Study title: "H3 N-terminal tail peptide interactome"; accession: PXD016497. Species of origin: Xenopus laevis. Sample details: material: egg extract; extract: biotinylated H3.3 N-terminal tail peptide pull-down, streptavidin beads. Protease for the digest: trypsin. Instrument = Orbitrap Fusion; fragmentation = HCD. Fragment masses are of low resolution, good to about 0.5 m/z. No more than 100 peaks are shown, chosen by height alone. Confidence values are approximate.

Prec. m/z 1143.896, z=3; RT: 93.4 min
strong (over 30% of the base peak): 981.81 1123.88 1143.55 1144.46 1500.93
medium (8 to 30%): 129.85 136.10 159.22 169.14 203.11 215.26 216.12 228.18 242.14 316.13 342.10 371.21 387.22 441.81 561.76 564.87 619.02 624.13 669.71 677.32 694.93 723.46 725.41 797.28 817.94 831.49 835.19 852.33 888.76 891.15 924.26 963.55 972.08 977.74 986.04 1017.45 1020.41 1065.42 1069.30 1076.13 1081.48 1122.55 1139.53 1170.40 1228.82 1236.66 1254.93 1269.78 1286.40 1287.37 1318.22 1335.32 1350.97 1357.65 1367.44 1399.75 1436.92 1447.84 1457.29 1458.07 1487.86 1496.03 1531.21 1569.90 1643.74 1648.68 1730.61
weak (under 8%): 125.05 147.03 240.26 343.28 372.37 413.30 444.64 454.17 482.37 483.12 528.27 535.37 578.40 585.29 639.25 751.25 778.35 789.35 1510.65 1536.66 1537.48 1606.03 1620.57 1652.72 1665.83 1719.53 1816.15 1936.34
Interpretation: VRREEAFPHDVINVLADAPNPDDPEDFPALA
Conf.: 90%
Other contenders: n/a
Modified residues: none; Chemical formula: C152H229N41O50; Calculated monoisotopic mass: 3428.6637 Da; Intensity explained: 20%; Residues the ladder does not order: R2-F7, P8-H9, D10-I12, N13-L15, N20-D22, P24-F27, P28-A29, L30-A31
Assigned peaks: y2 (203.11) | a2 (228.18) | y4 (371.21) | b7^2 (444.64) | b9^2 (561.76) | b6-H2O (723.46) | b12^2 (725.41) | b15^2 (888.76) | b16^2 (924.26) | b17^2 (981.81) | b18^2 (1017.45) | b19^2 (1065.42) | b9 or b20^2 (1122.55) | b22^2 (1228.82) | b23^2 (1286.40) | b28-H2O^2 (1569.90) | y30^2 (1665.83)